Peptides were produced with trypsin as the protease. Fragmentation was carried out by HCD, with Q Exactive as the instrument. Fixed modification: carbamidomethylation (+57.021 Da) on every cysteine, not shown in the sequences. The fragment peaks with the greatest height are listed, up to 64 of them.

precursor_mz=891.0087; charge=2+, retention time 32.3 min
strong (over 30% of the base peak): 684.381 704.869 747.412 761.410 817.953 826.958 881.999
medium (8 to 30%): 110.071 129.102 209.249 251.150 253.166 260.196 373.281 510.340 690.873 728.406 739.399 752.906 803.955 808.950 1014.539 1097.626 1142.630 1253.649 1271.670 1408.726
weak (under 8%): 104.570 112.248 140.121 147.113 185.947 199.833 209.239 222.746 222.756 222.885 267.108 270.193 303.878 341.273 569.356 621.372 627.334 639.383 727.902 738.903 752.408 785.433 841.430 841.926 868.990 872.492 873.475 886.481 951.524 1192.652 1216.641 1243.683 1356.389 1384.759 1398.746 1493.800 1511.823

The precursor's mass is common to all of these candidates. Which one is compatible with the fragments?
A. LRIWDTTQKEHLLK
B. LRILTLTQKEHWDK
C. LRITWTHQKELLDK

Selected: A, LRIWDTTQKEHLLK. Matched b and y ions by option: 20 for A, 5 for B and 5 for C.

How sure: secure, 99%
Fragment ions:
m/z 147.113: y1
m/z 260.196: y2
m/z 373.281: y3
m/z 510.340: y4
m/z 639.383: y5
m/z 1097.626: y9
m/z 1398.746: y11
m/z 1511.823: y12
m/z 270.193: b2
m/z 569.356: b4
m/z 684.381: b5
m/z 785.433: b6
m/z 886.481: b7
m/z 1014.539: b8
m/z 1142.630: b9
m/z 1271.670: b10
m/z 1408.726: b11
m/z 704.869: b11^2
m/z 761.410: b12^2
m/z 817.953: b13^2
m/z 129.102: y1-H2O
m/z 621.372: y5-H2O
m/z 690.873: y11-H2O^2
m/z 1493.800: y12-H2O
m/z 747.412: y12-H2O^2
m/z 253.166: b2-NH3
m/z 627.334: b10-H2O^2
m/z 752.408: b12-H2O^2
m/z 752.906: b12-NH3^2
m/z 808.950: b13-H2O^2
m/z 1243.683: a10
m/z 881.999: precursor-H2O^2
m/z 251.150: int HL
m/z 267.108: int EH
m/z 110.071: H immonium